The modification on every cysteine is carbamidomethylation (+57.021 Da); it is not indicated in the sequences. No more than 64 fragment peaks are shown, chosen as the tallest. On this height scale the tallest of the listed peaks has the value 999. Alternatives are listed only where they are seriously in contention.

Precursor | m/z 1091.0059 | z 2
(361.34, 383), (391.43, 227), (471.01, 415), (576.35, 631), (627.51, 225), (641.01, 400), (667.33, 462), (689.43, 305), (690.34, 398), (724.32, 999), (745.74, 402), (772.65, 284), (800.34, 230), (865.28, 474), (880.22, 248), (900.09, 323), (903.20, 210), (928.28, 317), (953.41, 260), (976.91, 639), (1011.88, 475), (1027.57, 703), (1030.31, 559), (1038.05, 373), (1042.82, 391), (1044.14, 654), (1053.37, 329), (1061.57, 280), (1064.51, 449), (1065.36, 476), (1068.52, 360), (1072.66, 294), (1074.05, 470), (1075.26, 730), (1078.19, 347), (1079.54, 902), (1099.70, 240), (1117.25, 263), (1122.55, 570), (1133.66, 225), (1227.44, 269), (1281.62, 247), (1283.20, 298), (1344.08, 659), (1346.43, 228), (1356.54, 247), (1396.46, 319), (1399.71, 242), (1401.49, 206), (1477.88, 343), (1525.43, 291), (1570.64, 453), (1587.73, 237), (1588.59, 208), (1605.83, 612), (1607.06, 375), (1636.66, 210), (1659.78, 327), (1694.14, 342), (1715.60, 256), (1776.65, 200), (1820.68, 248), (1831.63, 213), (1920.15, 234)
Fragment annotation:
* 361.34 = y3
* 576.35 = y5
* 689.43 = y6
* 976.91 = y17++
* 1061.57 = y9-H2O
* 1079.54 = y9
* 1281.62 = y11
* 1396.46 = y12
* 1587.73 = b14-H2O
* 1588.59 = b14-H2O M+1
* 1605.83 = b14
* 1820.68 = b16
* 1920.15 = b17
Assignment: LDVSNQQDSDNEFLSQVSR (probable)
PTMs: none
Calculated mass: 2179.9982 Da
Mass error: -0.4 ppm
Bonds covered: 8 of 18
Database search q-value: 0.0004
Protein match: Protein kinase domain-containing protein (KP509_29G081700, A0A8T2RA80)
Taxon: Ceratopteris richardii
Residues the ladder does not order: L1-D2, V3-Q7, S9-D10, N11-F13, S15-Q16, S18-R19

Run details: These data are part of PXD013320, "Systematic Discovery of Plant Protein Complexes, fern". Derived from Ceratopteris richardii. Experimental condition: run type: fraction series; material: frond extract; extract: native extract, size exclusion chromatography. The proteins were cleaved with trypsin. Acquired on Orbitrap Fusion. MS2 resolution: low (0.5 m/z tolerance).